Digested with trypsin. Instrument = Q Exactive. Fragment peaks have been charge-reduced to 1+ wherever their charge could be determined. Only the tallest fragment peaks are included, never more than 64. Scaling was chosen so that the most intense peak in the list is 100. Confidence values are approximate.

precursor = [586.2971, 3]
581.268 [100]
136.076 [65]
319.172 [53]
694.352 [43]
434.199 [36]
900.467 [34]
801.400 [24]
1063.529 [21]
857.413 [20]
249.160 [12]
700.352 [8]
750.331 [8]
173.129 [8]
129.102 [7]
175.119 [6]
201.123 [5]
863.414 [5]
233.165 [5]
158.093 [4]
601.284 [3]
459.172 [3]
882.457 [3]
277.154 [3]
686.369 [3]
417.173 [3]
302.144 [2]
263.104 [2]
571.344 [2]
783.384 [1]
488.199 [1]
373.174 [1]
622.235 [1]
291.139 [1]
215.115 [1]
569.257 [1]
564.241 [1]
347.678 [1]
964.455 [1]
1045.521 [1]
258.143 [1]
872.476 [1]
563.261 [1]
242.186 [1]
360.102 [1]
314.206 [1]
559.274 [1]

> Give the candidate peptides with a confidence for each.
SLLKEDDVYIFDSGR
P(correct): 99%
Lower-ranked matches: none close

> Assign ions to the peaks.
136.076 Y immonium, 158.093 y1-NH3, 173.129 a2, 175.119 y1, 201.123 b2, 215.115 y2-NH3, 242.186 LK internal, 249.160 YI-CO internal, 258.143 KE internal, 263.104 FD internal, 277.154 YI internal, 291.139 y5(2+), 302.144 y3-NH3, 314.206 b3, 319.172 y3, 347.678 y6(2+), 360.102 EDD internal, 373.174 KED internal, 417.173 y4-NH3, 434.199 y4, 459.172 EDDV internal, 488.199 KEDD internal, 563.261 y5-H2O, 564.241 y5-NH3, 571.344 b5, 581.268 y5, 686.369 b6, 694.352 y6, 783.384 b7-H2O, 801.400 b7, 857.413 y7, 872.476 a8, 882.457 b8-H2O, 900.467 b8, 1045.521 b9-H2O, 1063.529 b9

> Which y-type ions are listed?
y1, y3, y4, y5, y6 and y7.

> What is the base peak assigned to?
m/z 581.268 is identified as y5, representing the last 5 residues (FDSGR), charge 1+.

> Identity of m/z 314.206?
m/z 314.206: b3, the first 3 residues (SLL), charge 1+.

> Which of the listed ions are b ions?
b2, b3, b5, b6, b7, b8 and b9.